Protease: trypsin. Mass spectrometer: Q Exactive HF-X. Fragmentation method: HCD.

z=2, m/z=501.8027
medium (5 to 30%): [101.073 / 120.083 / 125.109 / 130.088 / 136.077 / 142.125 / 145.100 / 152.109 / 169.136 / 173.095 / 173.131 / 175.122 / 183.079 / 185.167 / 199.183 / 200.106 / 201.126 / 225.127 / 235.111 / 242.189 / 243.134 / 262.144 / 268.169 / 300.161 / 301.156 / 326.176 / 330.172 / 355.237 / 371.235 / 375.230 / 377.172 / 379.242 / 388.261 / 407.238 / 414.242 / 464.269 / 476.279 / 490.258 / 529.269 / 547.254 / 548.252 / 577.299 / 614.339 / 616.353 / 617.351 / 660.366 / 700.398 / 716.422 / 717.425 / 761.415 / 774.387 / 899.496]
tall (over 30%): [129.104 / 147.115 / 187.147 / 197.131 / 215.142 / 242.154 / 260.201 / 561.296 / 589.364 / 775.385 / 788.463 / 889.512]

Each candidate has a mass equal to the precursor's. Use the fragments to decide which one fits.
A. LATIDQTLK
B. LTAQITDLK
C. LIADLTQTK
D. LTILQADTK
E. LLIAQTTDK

Answer: B

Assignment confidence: 0.99
Ion assignments:
  101.073 immonium Q
  129.104 y1-H2O
  130.088 y1-NH3
  145.100 TA-CO internal
  147.115 y1
  173.095 TA internal
  187.147 a2
  197.131 b2-H2O
  200.106 AQ internal
  215.142 b2
  242.154 QI internal
  242.189 y2-H2O
  260.201 y2
  268.169 b3-H2O
  301.156 TAQ internal
  330.172 ITD internal
  375.230 y3
  414.242 b4
  476.279 y4
  589.364 y5
  700.398 y6-NH3
  717.425 y6
  788.463 y7
  889.512 y8